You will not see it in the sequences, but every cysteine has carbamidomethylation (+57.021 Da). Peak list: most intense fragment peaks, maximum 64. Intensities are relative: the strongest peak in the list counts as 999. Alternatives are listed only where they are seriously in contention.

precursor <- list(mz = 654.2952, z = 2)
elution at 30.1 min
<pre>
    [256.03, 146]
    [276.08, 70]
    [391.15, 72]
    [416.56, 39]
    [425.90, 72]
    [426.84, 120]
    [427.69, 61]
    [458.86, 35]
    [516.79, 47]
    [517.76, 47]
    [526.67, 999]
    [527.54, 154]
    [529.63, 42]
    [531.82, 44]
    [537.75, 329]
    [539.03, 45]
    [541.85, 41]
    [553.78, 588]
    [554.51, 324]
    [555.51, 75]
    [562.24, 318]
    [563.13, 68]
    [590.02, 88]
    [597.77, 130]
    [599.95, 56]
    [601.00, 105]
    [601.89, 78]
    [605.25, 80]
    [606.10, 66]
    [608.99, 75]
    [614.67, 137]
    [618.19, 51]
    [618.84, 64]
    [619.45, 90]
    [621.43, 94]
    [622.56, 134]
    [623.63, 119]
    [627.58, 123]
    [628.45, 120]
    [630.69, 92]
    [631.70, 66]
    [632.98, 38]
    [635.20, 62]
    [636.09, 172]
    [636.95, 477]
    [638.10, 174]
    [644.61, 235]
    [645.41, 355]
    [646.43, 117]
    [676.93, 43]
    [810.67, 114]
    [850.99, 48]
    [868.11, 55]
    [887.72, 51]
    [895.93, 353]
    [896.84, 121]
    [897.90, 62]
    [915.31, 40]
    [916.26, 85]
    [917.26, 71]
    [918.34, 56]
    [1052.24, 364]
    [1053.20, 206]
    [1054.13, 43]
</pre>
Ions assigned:
256.03 b3
276.08 y2
391.15 y3
526.67 y9++
539.03 b6
562.24 y10++
597.77 y11++
645.41 precursor-H2O++
1052.24 y9
1053.20 y9 isotope
Best match: [Acetyl]-AAAPEGSQYDTR
Certainty: 0.95
PTMs: acetylation on the N-terminus | Formula: C54H82N16O22 | Theoretical neutral mass: 1306.5790 Da | Error: -2.4 ppm | Explained intensity: 31% | Measured neutral mass: 1306.576 Da | Residues the ladder does not order: P4-G6, S7-Y9, T11-R12

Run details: Digested with trypsin. Note that fragmentation was by CID. Low-resolution MS/MS; allow 0.5 m/z on fragment masses.